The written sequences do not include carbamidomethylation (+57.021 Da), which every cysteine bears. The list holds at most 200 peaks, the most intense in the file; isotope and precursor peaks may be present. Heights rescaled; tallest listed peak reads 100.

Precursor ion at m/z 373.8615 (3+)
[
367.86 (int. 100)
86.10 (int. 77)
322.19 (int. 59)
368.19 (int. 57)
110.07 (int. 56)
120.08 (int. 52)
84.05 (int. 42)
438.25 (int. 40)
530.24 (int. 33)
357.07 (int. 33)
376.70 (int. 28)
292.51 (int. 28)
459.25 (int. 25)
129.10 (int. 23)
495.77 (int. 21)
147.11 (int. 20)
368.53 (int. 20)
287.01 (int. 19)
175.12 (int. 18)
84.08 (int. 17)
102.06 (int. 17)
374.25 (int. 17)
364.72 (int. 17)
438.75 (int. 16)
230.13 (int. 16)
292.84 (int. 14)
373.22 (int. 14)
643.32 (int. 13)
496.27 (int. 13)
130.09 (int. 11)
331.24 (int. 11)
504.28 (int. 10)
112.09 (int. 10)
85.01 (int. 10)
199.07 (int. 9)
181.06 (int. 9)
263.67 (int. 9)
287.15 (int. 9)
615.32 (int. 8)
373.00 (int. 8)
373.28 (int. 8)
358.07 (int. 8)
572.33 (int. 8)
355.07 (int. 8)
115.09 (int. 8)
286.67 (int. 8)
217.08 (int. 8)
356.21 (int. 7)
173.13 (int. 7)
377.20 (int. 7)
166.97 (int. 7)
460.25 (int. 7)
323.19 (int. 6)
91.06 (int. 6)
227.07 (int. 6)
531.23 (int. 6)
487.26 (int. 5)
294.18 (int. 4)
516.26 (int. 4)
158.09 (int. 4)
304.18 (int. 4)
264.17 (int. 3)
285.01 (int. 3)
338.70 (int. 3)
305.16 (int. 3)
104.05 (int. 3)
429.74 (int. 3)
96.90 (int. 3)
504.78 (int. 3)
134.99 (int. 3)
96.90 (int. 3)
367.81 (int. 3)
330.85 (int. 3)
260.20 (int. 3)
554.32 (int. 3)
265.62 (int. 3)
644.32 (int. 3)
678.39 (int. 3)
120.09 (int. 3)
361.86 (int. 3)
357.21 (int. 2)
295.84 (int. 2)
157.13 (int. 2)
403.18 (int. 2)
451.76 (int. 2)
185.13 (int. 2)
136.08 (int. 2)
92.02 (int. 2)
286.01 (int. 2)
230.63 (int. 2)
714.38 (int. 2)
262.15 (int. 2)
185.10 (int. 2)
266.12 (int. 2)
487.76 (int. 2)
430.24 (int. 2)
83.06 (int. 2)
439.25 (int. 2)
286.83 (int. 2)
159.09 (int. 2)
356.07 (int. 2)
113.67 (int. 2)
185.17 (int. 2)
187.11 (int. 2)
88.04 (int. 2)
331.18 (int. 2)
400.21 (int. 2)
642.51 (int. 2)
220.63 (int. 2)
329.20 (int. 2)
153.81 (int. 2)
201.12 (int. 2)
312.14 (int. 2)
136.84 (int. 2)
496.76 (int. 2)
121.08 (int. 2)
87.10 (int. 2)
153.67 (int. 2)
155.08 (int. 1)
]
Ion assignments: 175.12 [y(1)]; 322.19 [y(2)]; 459.25 [y(3)]; 230.13 [y(3)^2]; 572.33 [y(4)]; 286.67 [y(4)^2]; 364.72 [y(5)^2]; 438.25 [y(6)^2]; 292.51 [y(6)^3]; 495.77 [y(7)^2]; 330.85 [y(7)^3]; 158.09 [y(1)-NH3]; 304.18 [y(2)-H2O]; 305.16 [y(2)-NH3]; 554.32 [y(4)-H2O]; 356.21 [y(5)-NH3^2]; 429.74 [y(6)-NH3^2]; 487.26 [y(7)-NH3^2]; 227.07 [b(2)-H2O]; 530.24 [b(4)-H2O]; 265.62 [b(4)-H2O^2]; 643.32 [b(5)-H2O]; 102.06 [a(1)]; 217.08 [a(2)]; 367.86 [prec-H2O^3]; 84.05 [imm(E-H2O)]; 86.10 [imm(L/I)]; 88.04 [imm(D)]; 110.07 [imm(H)]; 112.09 [imm(R-NH3)]; 120.08 [imm(F)]; 87.10 [imm(L/I)+i]; 121.08 [imm(F)+i]; 230.63 [y(3)^2+i]; 266.12 [b(4)-H2O^2+i]; 292.84 [y(6)^3+i]; 323.19 [y(2)+i]; 331.18 [y(7)^3+i]; 368.19 [prec-H2O^3+i]; 368.53 [prec-H2O^3+2i]; 430.24 [y(6)-NH3^2+i]; 438.75 [y(6)^2+i]; 439.25 [y(6)^2+2i]; 460.25 [y(3)+i]; 487.76 [y(7)-NH3^2+i]; 496.27 [y(7)^2+i]; 644.32 [b(5)-H2O+i]
Top hit: EDFRLHFR (confident, 99%)
Modifications: none | Chemical formula: C51H74N16O13 | Theoretical neutral mass: 1118.5621 Da | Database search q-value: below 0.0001 | Organism: Mus musculus | Residues the ladder does not order: none

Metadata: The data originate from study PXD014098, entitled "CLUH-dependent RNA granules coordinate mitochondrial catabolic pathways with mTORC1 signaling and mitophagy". The biological material was derived from Mus musculus. Experimental condition: material: primary hepatocytes; genotype: liver-specific Cluh knockout. Digestion of the proteins employed trypsin. Spectra were acquired by HCD fragmentation; the instrument was Q Exactive.